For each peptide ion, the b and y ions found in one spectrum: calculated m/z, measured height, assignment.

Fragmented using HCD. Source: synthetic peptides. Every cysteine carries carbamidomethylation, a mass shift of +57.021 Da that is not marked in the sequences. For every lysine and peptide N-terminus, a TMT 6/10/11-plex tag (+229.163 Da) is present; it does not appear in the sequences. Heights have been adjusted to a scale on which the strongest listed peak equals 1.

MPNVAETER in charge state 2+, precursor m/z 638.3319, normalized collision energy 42
175.119=1.000 y1
304.162=0.100 y2
361.211=0.810 b1
405.209=0.350 y3
458.263=0.020 b2
534.252=0.060 y4
572.306=0.380 b3
605.289=0.110 y5
671.375=0.250 b4
704.357=0.080 y6
742.412=0.130 b5
818.400=0.070 y7
871.455=0.120 b6
915.453=0.500 y8
972.502=0.020 b7
1101.545=0.040 b8

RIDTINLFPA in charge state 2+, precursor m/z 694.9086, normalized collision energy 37
187.108=0.850 y2
334.176=0.060 y3
386.271=0.020 b1
414.761=0.040 b5^2+
471.782=1.000 b6^2+
528.324=0.450 b7^2+
601.858=0.100 b8^2+
614.382=0.100 b3
715.430=0.020 b4
828.514=0.030 b5
942.557=0.310 b6
1055.641=0.180 b7
1202.709=0.120 b8

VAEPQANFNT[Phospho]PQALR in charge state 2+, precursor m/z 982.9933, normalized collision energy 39
175.119=0.350 y1
288.203=0.080 y2
329.239=0.580 b1
359.240=0.090 y3
400.276=0.510 b2
487.299=0.040 y4
529.318=0.710 b3
584.352=1.000 y5
626.371=0.050 b4
754.430=0.140 b5
825.467=0.060 b6
939.510=0.090 b7
1086.578=0.040 b8
1200.621=0.040 b9

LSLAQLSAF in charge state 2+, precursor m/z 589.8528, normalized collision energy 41
166.086=0.400 y1
237.123=0.130 y2
343.254=0.230 b1
430.286=0.350 b2
543.370=0.890 b3
614.407=1.000 b4
742.466=0.850 b5
855.550=0.060 b6
942.582=0.030 b7

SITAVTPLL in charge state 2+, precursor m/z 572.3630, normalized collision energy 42
132.102=0.050 y1
245.186=0.150 y2
317.202=0.150 b1
342.239=0.140 y3
430.286=0.210 b2
531.334=0.410 b3
602.371=1.000 b4
701.440=0.460 b5
802.487=0.190 b6

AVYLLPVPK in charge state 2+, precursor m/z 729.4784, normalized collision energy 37
301.207=0.220 b1
376.276=0.050 y1
400.276=0.270 b2
473.328=1.000 y2
563.339=0.360 b3
572.397=0.030 y3
669.450=0.420 y4
676.423=0.450 b4
782.534=0.100 y5
789.507=0.340 b5
886.560=0.020 b6
895.618=0.030 y6
985.628=0.060 b7
1058.681=0.030 y7
1157.750=0.010 y8

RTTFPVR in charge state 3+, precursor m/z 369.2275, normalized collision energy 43
175.119=1.000 y1
186.124=0.070 y3^2+
193.639=0.100 b1^2+
244.163=0.040 b2^2+
274.187=0.200 y2
294.687=0.160 b3^2+
368.221=0.140 b4^2+
371.240=0.570 y3
386.271=0.020 b1
416.748=0.040 b5^2+
518.309=0.100 y4
588.367=0.030 b3
619.356=0.040 y5
720.404=0.040 y6
735.435=0.010 b4

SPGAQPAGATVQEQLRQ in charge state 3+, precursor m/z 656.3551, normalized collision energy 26
147.076=0.211 y1
303.178=0.155 y2
317.202=0.056 b1
401.214=0.042 y6^2+
416.262=0.056 y3
450.749=0.028 y7^2+
471.276=0.085 b3
542.314=0.239 b4
544.320=0.127 y4
649.347=0.451 y12^2+
670.372=1.000 b5
673.363=0.183 y5
801.421=0.408 y6
838.462=0.085 b7
895.484=0.056 b8
900.490=0.141 y7
910.994=0.183 b16^2+
966.521=0.099 b9
1001.537=0.169 y8
1067.568=0.099 b10
1072.575=0.056 y9
1129.596=0.239 y10
1297.686=0.127 y12

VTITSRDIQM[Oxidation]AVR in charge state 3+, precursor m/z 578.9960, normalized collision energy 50
173.116=0.030 y3^2+
175.119=1.000 y1
274.187=0.100 y2
329.239=0.440 b1
345.224=0.200 y3
430.286=0.730 b2
444.279=0.080 b6^2+
501.793=0.530 b7^2+
543.370=0.300 b3
558.335=0.110 b8^2+
622.364=0.190 b9^2+
644.418=0.180 b4
731.450=0.080 b5
1002.578=0.030 b7
1115.662=0.010 b8
1243.721=0.020 b9

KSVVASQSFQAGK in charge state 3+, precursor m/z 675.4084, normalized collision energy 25
217.152=0.020 y2^2+
294.218=0.020 b1^2+
316.700=0.080 y4^2+
337.734=0.020 b2^2+
376.276=0.100 y1
387.268=0.110 b3^2+
390.234=0.070 y5^2+
433.297=0.720 y2
433.750=0.030 y6^2+
436.802=0.220 b4^2+
472.321=0.180 b5^2+
497.780=0.040 y7^2+
504.334=0.740 y3
515.837=0.170 b6^2+
541.296=0.030 y8^2+
576.814=0.010 y9^2+
579.866=0.570 b7^2+
587.428=0.010 b1
623.382=0.680 b8^2+
626.348=0.020 y10^2+
632.393=0.540 y4
696.916=0.570 b9^2+
760.945=1.000 b10^2+
773.529=0.030 b3
779.461=0.250 y5
796.464=0.770 b11^2+
824.975=0.080 b12^2+
866.493=0.300 y6
872.597=0.050 b4
943.634=0.070 b5
994.552=0.060 y7
1030.666=0.050 b6
1081.584=0.080 y8
1152.621=0.070 y9
1158.725=0.060 b7
1245.757=0.060 b8
1251.689=0.040 y10
1392.825=0.040 b9

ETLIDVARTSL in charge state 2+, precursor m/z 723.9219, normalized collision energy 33
132.102=0.015 y1
219.134=0.060 y2
320.182=0.045 y3
359.213=0.284 b1
460.260=0.134 b2
476.283=0.015 y4
547.320=0.045 y5
564.335=0.299 b8^2+
573.345=0.209 b3
614.859=0.075 b9^2+
646.388=1.000 y6
658.375=0.149 b10^2+
686.429=0.164 b4
761.415=0.104 y7
801.456=0.970 b5
874.499=0.090 y8
900.524=0.104 b6
971.561=0.060 b7
987.583=0.060 y9
1088.631=0.164 y10

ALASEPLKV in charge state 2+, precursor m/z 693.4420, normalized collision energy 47
301.207=1.000 b1
414.291=0.520 b2
475.344=0.200 y2
485.328=0.350 b3
572.361=0.240 b4
588.428=0.040 y3
685.481=0.240 y4
701.403=0.170 b5
798.456=0.040 b6
814.524=0.020 y5
901.556=0.020 y6
911.540=0.020 b7
972.593=0.020 y7
1085.677=0.010 y8

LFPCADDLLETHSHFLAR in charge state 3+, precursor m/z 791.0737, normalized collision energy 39
175.119=1.000 y1
343.254=0.200 b1
434.233=0.050 y7^2+
490.323=0.450 b2
506.309=0.100 y4
643.367=0.100 y5
730.399=0.200 y6
747.406=0.100 b4
867.458=0.100 y7
968.506=0.100 y8
1048.497=0.250 b7
1097.549=0.100 y9
1161.581=0.050 b8
1210.633=0.050 y10

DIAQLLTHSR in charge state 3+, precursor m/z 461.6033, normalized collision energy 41
175.119=0.270 y1
200.109=0.120 y3^2+
250.632=0.050 y4^2+
262.151=0.220 y2
307.174=0.010 y5^2+
345.197=0.690 b1
399.210=0.260 y3
458.281=0.950 b2
500.258=0.610 y4
529.318=1.000 b3
613.342=0.370 y5
657.377=0.760 b4
726.426=0.170 y6
770.461=0.090 b5
854.484=0.020 y7